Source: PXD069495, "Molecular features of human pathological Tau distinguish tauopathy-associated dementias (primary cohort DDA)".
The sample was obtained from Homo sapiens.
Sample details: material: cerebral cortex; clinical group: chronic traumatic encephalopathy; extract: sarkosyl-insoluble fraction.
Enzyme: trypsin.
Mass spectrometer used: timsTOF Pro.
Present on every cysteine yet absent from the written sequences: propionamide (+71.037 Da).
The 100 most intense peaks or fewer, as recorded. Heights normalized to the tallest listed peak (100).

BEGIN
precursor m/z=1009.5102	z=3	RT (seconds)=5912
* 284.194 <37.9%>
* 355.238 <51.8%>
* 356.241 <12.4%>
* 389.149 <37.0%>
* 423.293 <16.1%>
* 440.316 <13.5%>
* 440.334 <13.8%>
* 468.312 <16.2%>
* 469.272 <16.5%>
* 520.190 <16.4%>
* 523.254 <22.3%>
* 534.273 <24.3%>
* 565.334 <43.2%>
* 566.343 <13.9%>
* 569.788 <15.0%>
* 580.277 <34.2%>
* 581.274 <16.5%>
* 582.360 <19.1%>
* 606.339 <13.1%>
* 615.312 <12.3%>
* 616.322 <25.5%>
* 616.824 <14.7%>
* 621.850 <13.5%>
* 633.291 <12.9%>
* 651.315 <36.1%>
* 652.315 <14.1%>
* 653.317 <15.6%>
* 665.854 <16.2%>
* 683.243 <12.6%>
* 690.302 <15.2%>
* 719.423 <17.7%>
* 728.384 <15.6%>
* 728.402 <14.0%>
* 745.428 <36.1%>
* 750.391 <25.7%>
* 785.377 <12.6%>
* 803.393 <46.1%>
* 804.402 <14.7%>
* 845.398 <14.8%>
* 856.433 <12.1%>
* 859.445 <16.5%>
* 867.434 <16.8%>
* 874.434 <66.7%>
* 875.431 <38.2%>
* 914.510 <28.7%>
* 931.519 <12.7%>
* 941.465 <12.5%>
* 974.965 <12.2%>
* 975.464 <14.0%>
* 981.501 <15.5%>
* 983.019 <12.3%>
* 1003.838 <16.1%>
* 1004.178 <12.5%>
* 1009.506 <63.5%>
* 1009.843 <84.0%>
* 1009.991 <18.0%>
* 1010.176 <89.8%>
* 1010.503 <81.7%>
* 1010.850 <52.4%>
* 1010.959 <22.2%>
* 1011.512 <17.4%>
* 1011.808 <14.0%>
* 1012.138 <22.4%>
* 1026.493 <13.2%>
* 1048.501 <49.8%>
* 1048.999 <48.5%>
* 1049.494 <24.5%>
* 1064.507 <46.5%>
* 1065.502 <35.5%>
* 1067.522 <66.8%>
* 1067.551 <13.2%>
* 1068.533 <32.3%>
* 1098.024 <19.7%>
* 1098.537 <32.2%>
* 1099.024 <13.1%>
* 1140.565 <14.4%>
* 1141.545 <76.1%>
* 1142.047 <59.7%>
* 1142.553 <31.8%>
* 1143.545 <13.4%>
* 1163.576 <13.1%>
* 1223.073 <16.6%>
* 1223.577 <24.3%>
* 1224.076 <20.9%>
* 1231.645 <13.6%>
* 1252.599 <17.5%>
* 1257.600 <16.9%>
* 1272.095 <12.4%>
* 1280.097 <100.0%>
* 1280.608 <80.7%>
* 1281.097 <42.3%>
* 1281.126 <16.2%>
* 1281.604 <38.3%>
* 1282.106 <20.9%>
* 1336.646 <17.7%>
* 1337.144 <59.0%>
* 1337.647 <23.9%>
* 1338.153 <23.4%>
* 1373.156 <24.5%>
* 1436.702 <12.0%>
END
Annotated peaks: 284.19 b3, 355.24 b4, 356.24 b4 isotope, 468.31 b5, 534.27 y9++, 565.33 b6-NH3, 566.34 b6-NH3 isotope, 569.79 y10++, 582.36 b6, 728.40 b7-NH3, 745.43 b7, 803.39 y14-NH3++, 914.51 b9-NH3, 931.52 b9, 974.97 y16++, 975.46 y16++ isotope, 1003.84 precursor-NH3+++, 1004.18 precursor-NH3+++ isotope, 1009.51 precursor+++, 1009.84 precursor+++ isotope, 1010.18 precursor+++ 2nd isotope, 1010.50 precursor+++ 3rd isotope, 1048.50 y17++, 1049.00 y17++ isotope, 1049.49 y17++ 2nd isotope, 1067.52 y9, 1068.53 y9 isotope, 1098.02 y18++, 1141.55 y19++, 1142.05 y19++ isotope, 1142.55 y19++ 2nd isotope, 1223.07 y20++, 1223.58 y20++ isotope, 1224.08 y20++ 2nd isotope, 1252.60 y11, 1280.10 y21++, 1280.61 y21++ isotope, 1336.65 y22++
Ranking:
#1 LGLALNYSVFYYEIQNAPEQACHLAK	90%
Calculated mass: 3025.5008 Da
Precursor mass error: +2.6 ppm
Explained intensity: 52%
Bonds covered: 11 of 25
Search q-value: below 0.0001
Protein match: 14-3-3 protein gamma (YWHAG, P61981)
Measured neutral mass: 3025.509 Da
Apparently also in the isolation window: VSM(ox)ELGGLAPFIVFDSANVDQAVAGAM(ox)ASK (3+), giving 523.25 y5, 580.28 y6, 633.29 b6, 651.32 y7, 874.43 b9, 1064.51 y11, 1163.58 y12